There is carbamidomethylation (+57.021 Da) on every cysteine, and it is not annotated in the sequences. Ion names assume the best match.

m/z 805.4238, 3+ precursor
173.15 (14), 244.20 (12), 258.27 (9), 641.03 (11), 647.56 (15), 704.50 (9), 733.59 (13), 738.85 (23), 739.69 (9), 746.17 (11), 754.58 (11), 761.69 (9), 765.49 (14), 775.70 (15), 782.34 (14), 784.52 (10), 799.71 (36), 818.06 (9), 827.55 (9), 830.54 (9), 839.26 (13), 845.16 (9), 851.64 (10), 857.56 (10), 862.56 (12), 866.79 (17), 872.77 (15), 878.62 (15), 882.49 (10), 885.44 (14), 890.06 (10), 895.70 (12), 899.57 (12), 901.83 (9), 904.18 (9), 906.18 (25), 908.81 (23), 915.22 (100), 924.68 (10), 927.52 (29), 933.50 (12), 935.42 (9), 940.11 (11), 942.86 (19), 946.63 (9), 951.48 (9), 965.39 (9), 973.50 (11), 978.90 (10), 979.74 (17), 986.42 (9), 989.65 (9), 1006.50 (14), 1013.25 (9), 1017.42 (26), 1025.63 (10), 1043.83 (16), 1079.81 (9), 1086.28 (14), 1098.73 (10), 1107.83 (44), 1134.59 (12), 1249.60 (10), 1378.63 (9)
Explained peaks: 244.20: y2; 765.49: y7; 878.62: y8; 1006.50: y9; 1134.59: y10; 1249.60: y11; 1378.63: y12; 818.06: y14++; 866.79: y15++; 915.22: y16++; 1043.83: y18++; 1107.83: y20++; 258.27: b3; 908.81: b9; 641.03: b12++; 890.06: b16++; 1086.28: b20++; 989.65: y9-NH3; 173.15: a2; 799.71: p-H2O+++
What it could be:
1. SLGAEKPPKKEDQQLEFTGSPK [0.99]
PTMs: none
Chemical formula: C106H172N28O36
Error: +0.3 ppm
Cleavages seen: 15 of 21
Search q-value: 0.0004
Protein match: Stromal membrane-associated protein 1 isoform X1 (SMAP1, A0ABM5GEU1)
Position in protein: 186-207
Taxon: Pogona vitticeps
Measured neutral mass: 2413.250 Da
Order not shown by the fragments: S1-L2, E5-K6, F17-S20, P21-K22

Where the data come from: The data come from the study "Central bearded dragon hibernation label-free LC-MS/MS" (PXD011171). The sample comes from Pogona vitticeps. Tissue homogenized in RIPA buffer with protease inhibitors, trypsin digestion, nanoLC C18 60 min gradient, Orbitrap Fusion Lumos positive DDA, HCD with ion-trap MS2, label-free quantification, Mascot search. Proteins were cut into peptides with trypsin. The peptides were measured on Orbitrap Fusion Lumos. Fragment m/z values are accurate only to about 0.5.